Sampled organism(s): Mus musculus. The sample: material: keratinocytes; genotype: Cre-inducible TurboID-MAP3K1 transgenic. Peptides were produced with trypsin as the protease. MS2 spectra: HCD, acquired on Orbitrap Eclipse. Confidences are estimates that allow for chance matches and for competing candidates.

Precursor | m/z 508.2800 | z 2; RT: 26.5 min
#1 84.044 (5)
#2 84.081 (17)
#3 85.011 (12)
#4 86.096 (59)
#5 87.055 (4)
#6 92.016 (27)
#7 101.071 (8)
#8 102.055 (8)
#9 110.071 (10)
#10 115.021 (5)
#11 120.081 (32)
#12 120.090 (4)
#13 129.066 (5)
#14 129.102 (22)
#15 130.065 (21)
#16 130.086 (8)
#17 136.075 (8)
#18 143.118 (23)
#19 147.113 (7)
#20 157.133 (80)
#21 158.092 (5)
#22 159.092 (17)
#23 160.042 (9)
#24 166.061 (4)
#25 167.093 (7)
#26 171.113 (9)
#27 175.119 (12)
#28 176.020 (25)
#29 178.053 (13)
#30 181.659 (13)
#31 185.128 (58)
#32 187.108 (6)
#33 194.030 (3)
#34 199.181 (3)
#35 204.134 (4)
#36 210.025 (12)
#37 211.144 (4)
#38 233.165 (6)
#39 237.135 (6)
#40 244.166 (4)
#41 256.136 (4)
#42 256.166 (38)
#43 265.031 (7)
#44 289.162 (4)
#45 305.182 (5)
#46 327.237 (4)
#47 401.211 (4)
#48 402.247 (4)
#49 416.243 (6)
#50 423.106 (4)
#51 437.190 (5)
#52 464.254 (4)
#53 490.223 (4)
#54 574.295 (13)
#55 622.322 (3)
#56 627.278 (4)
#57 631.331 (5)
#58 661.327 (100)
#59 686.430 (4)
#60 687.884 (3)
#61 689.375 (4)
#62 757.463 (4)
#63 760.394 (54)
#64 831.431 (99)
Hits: {"ALAVSD[Carbamidomethyl]LNR": "90%"}
Mods: carbamidomethylation on D6
Theoretical neutral mass: 1014.5458 Da
Error: -0.4 ppm
Order not fixed by the main ion series: A1-L2
Peak identities:
mz,ion
175.119,y1
289.162,y2
402.247,y3
574.295,y4
661.327,y5
760.394,y6
831.431,y7
185.128,b2
256.166,b3
158.092,y1-NH3
464.254,y8-NH3^2
157.133,a2
143.118,int. AV-CO
171.113,int. AV
187.108,int. VS
86.096,L/I immonium
87.055,N immonium